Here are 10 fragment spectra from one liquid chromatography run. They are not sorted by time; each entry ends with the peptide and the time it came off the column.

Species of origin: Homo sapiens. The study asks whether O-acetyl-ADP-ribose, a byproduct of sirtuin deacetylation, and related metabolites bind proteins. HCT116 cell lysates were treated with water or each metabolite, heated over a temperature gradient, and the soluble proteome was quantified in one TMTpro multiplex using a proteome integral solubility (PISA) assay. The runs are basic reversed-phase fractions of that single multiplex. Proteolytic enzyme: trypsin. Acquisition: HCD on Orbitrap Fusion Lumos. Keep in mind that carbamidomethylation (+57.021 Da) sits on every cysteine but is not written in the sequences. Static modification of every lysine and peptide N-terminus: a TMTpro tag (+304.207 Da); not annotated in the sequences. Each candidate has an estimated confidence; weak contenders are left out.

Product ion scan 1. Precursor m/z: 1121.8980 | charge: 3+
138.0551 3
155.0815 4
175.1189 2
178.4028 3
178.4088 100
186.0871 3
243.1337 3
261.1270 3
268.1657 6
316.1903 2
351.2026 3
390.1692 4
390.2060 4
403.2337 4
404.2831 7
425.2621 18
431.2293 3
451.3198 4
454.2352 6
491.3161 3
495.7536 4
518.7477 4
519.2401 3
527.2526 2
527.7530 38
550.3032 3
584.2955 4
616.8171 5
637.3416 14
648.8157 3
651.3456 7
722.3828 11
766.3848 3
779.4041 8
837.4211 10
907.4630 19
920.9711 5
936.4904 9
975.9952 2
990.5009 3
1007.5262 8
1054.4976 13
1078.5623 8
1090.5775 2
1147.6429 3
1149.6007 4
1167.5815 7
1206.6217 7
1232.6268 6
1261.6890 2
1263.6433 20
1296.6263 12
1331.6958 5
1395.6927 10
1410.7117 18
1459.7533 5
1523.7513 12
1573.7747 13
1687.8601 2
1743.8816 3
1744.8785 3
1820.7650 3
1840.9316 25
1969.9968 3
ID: VSCAGQM(ox)LEVQPGLYFGGAAAVAEPDHLR
Certainty: 99%
Other candidates: nothing close
Peaks accounted for: 155.0815 [int(PG)], 175.1189 [y1], 186.0871 [int(GQ)], 243.1337 [int(LE)], 261.1270 [int(M(ox)L)], 268.1657 [int(PGL)], 390.1692 [int(M(ox)LE)], 404.2831 [b1], 425.2621 [y3], 431.2293 [int(PGLY)], 491.3161 [b2], 495.7536 [y9-NH3^2], 637.3416 [y5], 651.3456 [b3], 722.3828 [b4], 766.3848 [y6], 779.4041 [b5], 837.4211 [y7], 907.4630 [b6], 920.9711 [y18^2], 936.4904 [y8], 975.9952 [y19-H2O^2], 990.5009 [y9-NH3], 1007.5262 [y9], 1054.4976 [b7], 1078.5623 [y10], 1149.6007 [y11], 1167.5815 [b8], 1206.6217 [y12], 1232.6268 [b9-CH4SO], 1263.6433 [y13], 1296.6263 [b9], 1331.6958 [b10-CH4SO], 1395.6927 [b10], 1410.7117 [y14], 1459.7533 [b11-CH4SO], 1523.7513 [b11], 1573.7747 [y15], 1743.8816 [y17], 1744.8785 [y17 iso1], 1840.9316 [y18]
tR = 75.3 min

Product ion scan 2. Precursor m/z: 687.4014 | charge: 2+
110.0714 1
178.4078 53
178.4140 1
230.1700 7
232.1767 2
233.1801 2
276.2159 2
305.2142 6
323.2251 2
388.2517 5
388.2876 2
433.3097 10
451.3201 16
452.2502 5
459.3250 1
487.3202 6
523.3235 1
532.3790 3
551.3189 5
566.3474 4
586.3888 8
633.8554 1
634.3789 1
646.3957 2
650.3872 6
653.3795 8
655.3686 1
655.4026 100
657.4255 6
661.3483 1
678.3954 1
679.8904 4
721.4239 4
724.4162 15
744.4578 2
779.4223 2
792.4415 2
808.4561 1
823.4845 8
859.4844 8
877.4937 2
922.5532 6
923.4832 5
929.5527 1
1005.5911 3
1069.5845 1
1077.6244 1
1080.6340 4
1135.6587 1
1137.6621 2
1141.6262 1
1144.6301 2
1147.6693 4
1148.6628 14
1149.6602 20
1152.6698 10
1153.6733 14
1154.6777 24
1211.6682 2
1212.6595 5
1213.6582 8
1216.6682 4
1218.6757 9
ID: M(ox)VVASDK
Certainty: 99%
Other candidates: nothing close
Peaks accounted for: 305.2142 [intact tag], 433.3097 [y1-H2O], 451.3201 [y1], 452.2502 [b1], 487.3202 [b2-CH4SO], 523.3235 [a2], 551.3189 [b2], 566.3474 [y2], 586.3888 [b3-CH4SO], 650.3872 [b3], 653.3795 [y3], 655.4026 [prec-CH4SO^2], 657.4255 [b4-CH4SO], 678.3954 [prec-H2O^2], 721.4239 [b4], 724.4162 [y4], 744.4578 [b5-CH4SO], 808.4561 [b5], 823.4845 [y5], 859.4844 [b6-CH4SO], 922.5532 [y6], 923.4832 [b6]
tR = 11.7 min

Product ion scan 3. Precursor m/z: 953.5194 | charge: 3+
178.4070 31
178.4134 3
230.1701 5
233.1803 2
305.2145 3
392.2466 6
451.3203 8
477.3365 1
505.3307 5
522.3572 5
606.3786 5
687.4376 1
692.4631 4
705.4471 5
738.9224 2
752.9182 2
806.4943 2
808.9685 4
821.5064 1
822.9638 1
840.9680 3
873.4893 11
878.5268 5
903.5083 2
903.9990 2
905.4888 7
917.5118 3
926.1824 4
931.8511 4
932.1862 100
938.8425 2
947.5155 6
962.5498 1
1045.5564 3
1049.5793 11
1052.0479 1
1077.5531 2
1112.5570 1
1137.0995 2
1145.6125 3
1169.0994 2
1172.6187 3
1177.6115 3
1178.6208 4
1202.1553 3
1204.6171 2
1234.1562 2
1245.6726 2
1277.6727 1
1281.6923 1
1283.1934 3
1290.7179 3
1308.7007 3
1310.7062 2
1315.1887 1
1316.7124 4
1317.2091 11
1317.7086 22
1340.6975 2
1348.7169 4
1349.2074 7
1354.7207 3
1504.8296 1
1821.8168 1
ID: SITVTQDEGIRPSTTM(ox)EGLAK
Certainty: 99%
Other candidates: nothing close
Peaks accounted for: 305.2145 [intact tag], 392.2466 [b1], 451.3203 [y1], 477.3365 [a2], 505.3307 [b2], 522.3572 [y2], 606.3786 [b3], 687.4376 [b4-H2O], 692.4631 [y4], 705.4471 [b4], 752.9182 [b11^2], 806.4943 [b5], 808.9685 [y13-CH4SO^2], 821.5064 [y5], 840.9680 [y13^2], 873.4893 [y14-CH4SO^2], 905.4888 [y14^2], 932.1862 [prec-CH4SO^3], 947.5155 [prec-H2O^3], 1045.5564 [y17-CH4SO^2], 1049.5793 [b7], 1077.5531 [y17^2], 1112.5570 [b18^2], 1145.6125 [y19-CH4SO^2], 1169.0994 [b19^2], 1177.6115 [y19^2], 1178.6208 [b8], 1202.1553 [y20-CH4SO^2], 1204.6171 [b20^2], 1234.1562 [y20^2], 1290.7179 [y10-CH4SO], 1348.7169 [b10], 1354.7207 [y10], 1504.8296 [b11]
tR = 35.9 min

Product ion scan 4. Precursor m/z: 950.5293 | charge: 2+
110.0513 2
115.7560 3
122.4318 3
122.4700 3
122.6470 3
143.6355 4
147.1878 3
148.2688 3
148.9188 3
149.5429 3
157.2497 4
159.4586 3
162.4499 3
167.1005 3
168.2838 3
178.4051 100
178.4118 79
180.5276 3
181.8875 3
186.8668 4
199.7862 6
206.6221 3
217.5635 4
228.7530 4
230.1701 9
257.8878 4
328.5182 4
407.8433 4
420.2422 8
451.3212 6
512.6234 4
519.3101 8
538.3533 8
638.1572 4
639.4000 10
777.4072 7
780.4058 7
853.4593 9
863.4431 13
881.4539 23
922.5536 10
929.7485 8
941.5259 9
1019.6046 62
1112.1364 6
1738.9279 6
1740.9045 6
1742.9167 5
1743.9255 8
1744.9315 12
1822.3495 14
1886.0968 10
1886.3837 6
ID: DVSSSTPPSVTSK
Certainty: 99%
Other candidates: nothing close
Peaks accounted for: 420.2422 [b1], 451.3212 [y1], 519.3101 [b2], 538.3533 [y2], 639.4000 [y3], 780.4058 [b5], 853.4593 [a6], 863.4431 [b6-H2O], 881.4539 [b6], 922.5536 [y6], 941.5259 [prec-H2O^2], 1019.6046 [y7]
tR = 17.2 min

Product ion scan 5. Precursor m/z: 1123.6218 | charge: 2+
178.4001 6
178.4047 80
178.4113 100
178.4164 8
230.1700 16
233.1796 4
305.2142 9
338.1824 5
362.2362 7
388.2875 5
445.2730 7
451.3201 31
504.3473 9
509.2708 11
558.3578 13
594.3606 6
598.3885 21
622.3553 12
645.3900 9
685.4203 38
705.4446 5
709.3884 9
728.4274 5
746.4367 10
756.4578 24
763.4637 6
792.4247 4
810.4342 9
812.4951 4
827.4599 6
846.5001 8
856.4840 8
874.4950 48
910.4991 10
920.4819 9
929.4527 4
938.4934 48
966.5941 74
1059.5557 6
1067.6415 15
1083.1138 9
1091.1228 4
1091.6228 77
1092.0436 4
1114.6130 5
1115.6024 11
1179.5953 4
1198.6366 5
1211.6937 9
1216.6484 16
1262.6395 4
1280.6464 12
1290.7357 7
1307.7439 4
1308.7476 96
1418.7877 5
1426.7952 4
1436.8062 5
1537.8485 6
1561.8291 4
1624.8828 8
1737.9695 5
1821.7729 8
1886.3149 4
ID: GM(ox)ISTQPGSTPLASFK
Certainty: 99%
Other candidates: nothing close
Peaks accounted for: 305.2142 [intact tag], 362.2362 [b1], 445.2730 [b2-CH4SO], 451.3201 [y1], 509.2708 [b2], 558.3578 [b3-CH4SO], 594.3606 [a3], 598.3885 [y2], 622.3553 [b3], 645.3900 [b4-CH4SO], 685.4203 [y3], 709.3884 [b4], 746.4367 [b5-CH4SO], 756.4578 [y4], 792.4247 [b5-H2O], 810.4342 [b5], 874.4950 [b6-CH4SO], 910.4991 [a6], 920.4819 [b6-H2O], 938.4934 [b6], 966.5941 [y6], 1067.6415 [y7], 1091.6228 [prec-CH4SO^2], 1114.6130 [prec-H2O^2], 1115.6024 [b9-CH4SO], 1179.5953 [b9], 1211.6937 [y9], 1216.6484 [b10-CH4SO], 1262.6395 [b10-H2O], 1280.6464 [b10], 1290.7357 [y10-H2O], 1308.7476 [y10], 1418.7877 [y11-H2O], 1436.8062 [y11], 1537.8485 [y12], 1561.8291 [b13], 1624.8828 [y13], 1737.9695 [y14]
tR = 53.0 min

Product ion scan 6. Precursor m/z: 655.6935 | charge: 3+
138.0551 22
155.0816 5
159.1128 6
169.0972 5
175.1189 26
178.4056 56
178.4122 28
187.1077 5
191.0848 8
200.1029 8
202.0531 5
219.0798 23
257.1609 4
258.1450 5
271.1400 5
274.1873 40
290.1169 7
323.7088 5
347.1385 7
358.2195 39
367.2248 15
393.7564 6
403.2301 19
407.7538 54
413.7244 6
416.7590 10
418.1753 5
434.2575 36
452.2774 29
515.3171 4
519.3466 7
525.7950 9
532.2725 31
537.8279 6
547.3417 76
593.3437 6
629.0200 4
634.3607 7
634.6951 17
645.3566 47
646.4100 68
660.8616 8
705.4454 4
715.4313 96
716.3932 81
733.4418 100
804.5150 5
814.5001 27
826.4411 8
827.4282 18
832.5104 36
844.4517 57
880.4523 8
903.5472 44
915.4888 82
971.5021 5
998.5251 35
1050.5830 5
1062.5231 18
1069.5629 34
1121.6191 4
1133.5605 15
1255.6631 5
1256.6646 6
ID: EIVSVAM(ox)AQALEEVR
Certainty: 99%
Other candidates: nothing close
Peaks accounted for: 159.1128 [int(VS-CO)], 169.0972 [int(VS-H2O)], 175.1189 [y1], 187.1077 [int(VS)], 191.0848 [int(AM(ox)-CO)], 200.1029 [int(AQ)], 219.0798 [int(AM(ox))], 257.1609 [y2-NH3], 258.1450 [int(SVA)], 271.1400 [int(AQA)], 274.1873 [y2], 290.1169 [int(AM(ox)A)], 347.1385 [int(M(ox)AQ)], 403.2301 [y3], 413.7244 [y7-H2O^2], 418.1753 [int(AM(ox)AQ)], 434.2575 [b1], 519.3466 [a2], 532.2725 [y4], 547.3417 [b2], 634.3607 [prec-CH4SO^3], 634.6951 [prec-CH4SO^3 iso1], 645.3566 [y5], 646.4100 [b3], 705.4454 [a4], 715.4313 [b4-H2O], 716.3932 [y6], 733.4418 [b4], 804.5150 [a5], 814.5001 [b5-H2O], 826.4411 [y7-H2O], 827.4282 [y7-NH3], 832.5104 [b5], 844.4517 [y7], 903.5472 [b6], 915.4888 [y8], 998.5251 [y9-CH4SO], 1050.5830 [b7], 1062.5231 [y9], 1069.5629 [y10-CH4SO], 1121.6191 [b8], 1133.5605 [y10], 1255.6631 [y12-CH4SO], 1256.6646 [y12-CH4SO iso1]
tR = 63.5 min

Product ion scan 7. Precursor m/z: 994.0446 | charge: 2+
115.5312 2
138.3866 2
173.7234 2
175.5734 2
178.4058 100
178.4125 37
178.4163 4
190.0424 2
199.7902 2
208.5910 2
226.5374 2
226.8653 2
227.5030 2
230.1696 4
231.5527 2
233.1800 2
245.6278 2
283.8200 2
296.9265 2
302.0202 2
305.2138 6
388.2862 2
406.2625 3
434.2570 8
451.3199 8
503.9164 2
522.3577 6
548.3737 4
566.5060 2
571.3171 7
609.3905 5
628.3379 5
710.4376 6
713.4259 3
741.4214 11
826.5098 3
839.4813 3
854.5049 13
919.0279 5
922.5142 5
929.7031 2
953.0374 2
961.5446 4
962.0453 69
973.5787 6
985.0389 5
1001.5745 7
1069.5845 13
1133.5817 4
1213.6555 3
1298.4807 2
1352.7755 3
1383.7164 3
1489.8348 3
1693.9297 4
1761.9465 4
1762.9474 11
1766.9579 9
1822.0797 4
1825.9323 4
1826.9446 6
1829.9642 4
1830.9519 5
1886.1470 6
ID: EHGLIFM(ox)ETSAK
Certainty: 99%
Other candidates: nothing close
Peaks accounted for: 305.2138 [intact tag], 406.2625 [a1], 434.2570 [b1], 451.3199 [y1], 522.3577 [y2], 571.3171 [b2], 609.3905 [y3], 628.3379 [b3], 710.4376 [y4], 713.4259 [a4], 741.4214 [b4], 826.5098 [a5], 839.4813 [y5], 854.5049 [b5], 922.5142 [y6-CH4SO], 962.0453 [prec-CH4SO^2], 973.5787 [a6], 985.0389 [prec-H2O^2], 1001.5745 [b6], 1069.5845 [y7-CH4SO], 1133.5817 [y7], 1213.6555 [b8-CH4SO], 1352.7755 [y10-CH4SO], 1489.8348 [y11-CH4SO]
tR = 30.6 min

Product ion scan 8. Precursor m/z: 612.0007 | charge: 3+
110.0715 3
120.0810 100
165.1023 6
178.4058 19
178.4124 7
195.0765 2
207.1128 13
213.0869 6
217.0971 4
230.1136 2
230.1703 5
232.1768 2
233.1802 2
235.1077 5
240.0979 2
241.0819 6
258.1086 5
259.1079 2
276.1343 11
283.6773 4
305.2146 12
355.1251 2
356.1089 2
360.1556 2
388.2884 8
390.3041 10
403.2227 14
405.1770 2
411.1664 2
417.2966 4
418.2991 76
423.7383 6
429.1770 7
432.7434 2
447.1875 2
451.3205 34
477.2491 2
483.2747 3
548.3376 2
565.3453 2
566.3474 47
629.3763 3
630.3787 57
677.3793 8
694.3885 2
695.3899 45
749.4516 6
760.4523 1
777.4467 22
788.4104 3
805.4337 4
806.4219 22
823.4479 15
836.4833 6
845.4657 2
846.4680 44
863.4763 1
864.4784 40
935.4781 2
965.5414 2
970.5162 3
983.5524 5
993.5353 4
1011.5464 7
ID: LPDFSFQEDK
Certainty: 99%
Other candidates: nothing close
Peaks accounted for: 120.0810 [immonium F], 207.1128 [int(FS-CO)], 213.0869 [int(PD)], 217.0971 [int(FS-H2O)], 230.1136 [int(QE-CO)], 235.1077 [int(FS)], 240.0979 [int(QE-H2O)], 258.1086 [int(QE)], 276.1343 [int(FQ)], 283.6773 [y2^2], 305.2146 [intact tag], 360.1556 [int(PDF)], 390.3041 [a1], 403.2227 [y4-H2O^2], 405.1770 [int(FQE)], 418.2991 [b1], 447.1875 [int(PDFS)], 451.3205 [y1], 477.2491 [y5-NH3^2], 548.3376 [y2-H2O], 566.3474 [y2], 630.3787 [b3], 677.3793 [y3-H2O], 695.3899 [y3], 749.4516 [a4], 777.4467 [b4], 805.4337 [y4-H2O], 806.4219 [y4-NH3], 823.4479 [y4], 836.4833 [a5], 846.4680 [b5-H2O], 864.4784 [b5], 970.5162 [y5], 983.5524 [a6], 993.5353 [b6-H2O], 1011.5464 [b6]
tR = 68.9 min

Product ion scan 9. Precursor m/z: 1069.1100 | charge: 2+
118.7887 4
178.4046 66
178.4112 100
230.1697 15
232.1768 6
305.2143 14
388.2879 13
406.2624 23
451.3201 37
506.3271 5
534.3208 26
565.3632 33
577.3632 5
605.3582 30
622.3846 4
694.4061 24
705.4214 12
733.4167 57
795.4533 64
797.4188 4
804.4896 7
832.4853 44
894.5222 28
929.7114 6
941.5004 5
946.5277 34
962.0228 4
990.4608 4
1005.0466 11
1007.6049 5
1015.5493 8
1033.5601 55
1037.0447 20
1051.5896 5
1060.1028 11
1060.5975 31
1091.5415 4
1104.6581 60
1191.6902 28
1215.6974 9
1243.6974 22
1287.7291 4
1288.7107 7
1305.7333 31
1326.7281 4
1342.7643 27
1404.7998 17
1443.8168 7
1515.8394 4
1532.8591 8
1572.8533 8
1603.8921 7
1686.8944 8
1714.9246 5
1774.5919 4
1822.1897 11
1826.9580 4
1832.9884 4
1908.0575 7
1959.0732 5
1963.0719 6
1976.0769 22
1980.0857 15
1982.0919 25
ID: TQAQVNSPIVTENK
Certainty: 99%
Other candidates: nothing close
Peaks accounted for: 305.2143 [intact tag], 406.2624 [b1], 451.3201 [y1], 506.3271 [a2], 534.3208 [b2], 565.3632 [y2], 577.3632 [a3], 605.3582 [b3], 694.4061 [y3], 705.4214 [a4], 733.4167 [b4], 795.4533 [y4], 804.4896 [a5], 832.4853 [b5], 894.5222 [y5], 946.5277 [b6], 1007.6049 [y6], 1015.5493 [b7-H2O], 1033.5601 [b7], 1060.1028 [prec-H2O^2], 1060.5975 [prec-NH3^2], 1104.6581 [y7], 1191.6902 [y8], 1215.6974 [a9], 1243.6974 [b9], 1287.7291 [y9-H2O], 1288.7107 [y9-NH3], 1305.7333 [y9], 1342.7643 [b10], 1404.7998 [y10], 1443.8168 [b11], 1515.8394 [y11-NH3], 1532.8591 [y11], 1572.8533 [b12], 1603.8921 [y12], 1686.8944 [b13], 1714.9246 [y13-NH3]
tR = 24.3 min

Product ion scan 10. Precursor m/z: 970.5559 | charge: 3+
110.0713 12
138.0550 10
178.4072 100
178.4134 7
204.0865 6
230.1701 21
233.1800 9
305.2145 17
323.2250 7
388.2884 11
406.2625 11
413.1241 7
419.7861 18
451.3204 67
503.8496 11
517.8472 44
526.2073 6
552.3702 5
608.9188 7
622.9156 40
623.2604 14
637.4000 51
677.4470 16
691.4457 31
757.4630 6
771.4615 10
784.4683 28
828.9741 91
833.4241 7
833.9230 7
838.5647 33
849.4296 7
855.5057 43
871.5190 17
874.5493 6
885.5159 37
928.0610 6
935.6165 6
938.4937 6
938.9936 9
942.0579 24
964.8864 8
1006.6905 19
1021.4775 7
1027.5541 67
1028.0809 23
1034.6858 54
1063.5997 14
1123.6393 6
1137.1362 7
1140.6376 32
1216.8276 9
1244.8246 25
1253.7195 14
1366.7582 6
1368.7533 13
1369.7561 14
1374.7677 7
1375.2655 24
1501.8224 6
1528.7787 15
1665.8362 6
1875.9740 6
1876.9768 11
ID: TKPVPLHCDIIGDAFWK
Certainty: 99%
Other candidates: nothing close
Peaks accounted for: 110.0713 [immonium H], 305.2145 [intact tag], 406.2625 [b1], 413.1241 [int(HCD)], 419.7861 [b2^2], 451.3204 [y1], 517.8472 [b4^2], 526.2073 [int(LHCD)], 622.9156 [b6^2], 623.2604 [int(PLHCD)], 637.4000 [y2], 691.4457 [b7^2], 771.4615 [b8^2], 784.4683 [y3], 828.9741 [b9^2], 833.4241 [y11^2], 833.9230 [y11^2 iso1], 838.5647 [b2], 855.5057 [y4], 885.5159 [b10^2], 935.6165 [b3], 938.4937 [y13^2], 938.9936 [y13^2 iso1], 942.0579 [b11^2], 964.8864 [prec-NH3^3], 1006.6905 [a4], 1027.5541 [y6], 1028.0809 [b13^2], 1034.6858 [b4], 1063.5997 [b14^2], 1137.1362 [b15^2], 1140.6376 [y7], 1216.8276 [a6], 1244.8246 [b6], 1253.7195 [y8], 1368.7533 [y9], 1369.7561 [y9 iso1], 1528.7787 [y10], 1665.8362 [y11], 1875.9740 [y13], 1876.9768 [y13 iso1]
tR = 75.6 min